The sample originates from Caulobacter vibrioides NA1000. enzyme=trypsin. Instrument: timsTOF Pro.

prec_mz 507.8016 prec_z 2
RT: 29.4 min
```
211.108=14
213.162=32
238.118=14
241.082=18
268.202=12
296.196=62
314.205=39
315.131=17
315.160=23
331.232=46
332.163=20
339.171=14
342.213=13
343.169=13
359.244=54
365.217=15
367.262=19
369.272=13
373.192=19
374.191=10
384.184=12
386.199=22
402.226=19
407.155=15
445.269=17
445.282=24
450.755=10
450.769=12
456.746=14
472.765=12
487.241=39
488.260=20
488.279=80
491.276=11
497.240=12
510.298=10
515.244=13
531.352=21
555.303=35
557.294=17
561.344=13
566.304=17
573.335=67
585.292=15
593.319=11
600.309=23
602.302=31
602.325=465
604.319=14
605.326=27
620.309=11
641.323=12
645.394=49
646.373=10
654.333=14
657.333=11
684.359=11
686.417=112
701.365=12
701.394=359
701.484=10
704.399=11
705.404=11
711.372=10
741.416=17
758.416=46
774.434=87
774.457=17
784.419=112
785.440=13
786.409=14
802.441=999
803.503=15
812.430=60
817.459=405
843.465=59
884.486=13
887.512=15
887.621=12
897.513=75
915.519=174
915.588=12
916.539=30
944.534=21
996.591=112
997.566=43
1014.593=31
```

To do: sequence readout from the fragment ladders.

The precursor's neutral mass is 1013.589 Da, given m/z 507.8016 and charge 2+.

y-ion series, C-terminus onward, starting at 19.018 (water plus a proton):
y 359.244: +340.226 = unidentified residues
y 488.279: +129.035 = E
y 602.325: +114.046 = N
y 701.394: +99.069 = V
y 802.441: +101.047 = T
y 915.519: +113.078 = L/I
The gap from the last y ion to the whole peptide (MH+) is 99.08, which corresponds to V

b series, read from the N-terminus, beginning at a proton (1.007):
b2 213.162: +212.155 = tentatively L/I + V, order unknown
b3 314.205: +101.043 = T

These steps get as far as VLTVNE{340.226}, leaving the gaps open. Any L could be I.

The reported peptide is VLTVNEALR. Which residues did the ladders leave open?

340.226: ALR, 340.222 by calculation
The peptide's calculated mass is 1013.587 Da.

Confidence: 0.99
Fragment matches:
mz,ion
359.244,y(3)
488.279,y(4)
602.325,y(5)
701.394,y(6)
802.441,y(7)
915.519,y(8)
213.162,b(2)
314.205,b(3)
342.213,y(3)-NH3
585.292,y(5)-NH3
684.359,y(6)-NH3
784.419,y(7)-H2O
897.513,y(8)-H2O
296.196,b(3)-H2O
510.298,b(5)-NH3
1014.593,precursor
315.131,int(NEA)